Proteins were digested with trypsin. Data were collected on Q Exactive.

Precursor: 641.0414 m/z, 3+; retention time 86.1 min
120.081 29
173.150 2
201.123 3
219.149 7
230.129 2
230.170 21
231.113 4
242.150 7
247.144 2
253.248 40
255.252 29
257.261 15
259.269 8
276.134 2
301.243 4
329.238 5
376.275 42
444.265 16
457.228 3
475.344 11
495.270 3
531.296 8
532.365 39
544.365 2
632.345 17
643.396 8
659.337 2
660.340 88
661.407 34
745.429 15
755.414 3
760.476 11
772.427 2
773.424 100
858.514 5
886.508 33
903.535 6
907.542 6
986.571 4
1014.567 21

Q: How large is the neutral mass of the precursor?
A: 1920.102 Da, from (m/z − 1.00728) × 3.

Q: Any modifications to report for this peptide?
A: Yes, it is modified: a TMT 6/10/11-plex tag on the N-terminus and a TMT 6/10/11-plex tag on K13.

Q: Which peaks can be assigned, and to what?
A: 376.275 [y(1)] | 475.344 [y(2)] | 532.365 [y(3)] | 661.407 [y(4)] | 760.476 [y(5)] | 907.542 [y(6)] | 329.238 [b(1)] | 444.265 [b(2)] | 531.296 [b(3)] | 660.340 [b(4)] | 773.424 [b(5)] | 886.508 [b(6)] | 1014.567 [b(7)] | 643.396 [y(4)-H2O] | 755.414 [b(5)-H2O] | 301.243 [a(1)] | 632.345 [a(4)] | 745.429 [a(5)] | 858.514 [a(6)] | 986.571 [a(7)] | 219.149 [int FV-CO] | 242.150 [int LQ] | 247.144 [int FV] | 276.134 [int QF] | 120.081 [Imm-F] | 230.170 [intact tag]

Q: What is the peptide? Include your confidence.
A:
1. (tmt)-VDSELLQFVEGVK(tmt) (confident)

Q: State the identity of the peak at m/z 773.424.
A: Peak m/z 773.424 -> b(5): the first 5 residues (VDSEL), charge 1+.

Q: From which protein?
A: ATP synthase subunit O, mitochondrial (KIW84_055786, A0A9D5AKD5, Pisum sativum), residues 84 to 96.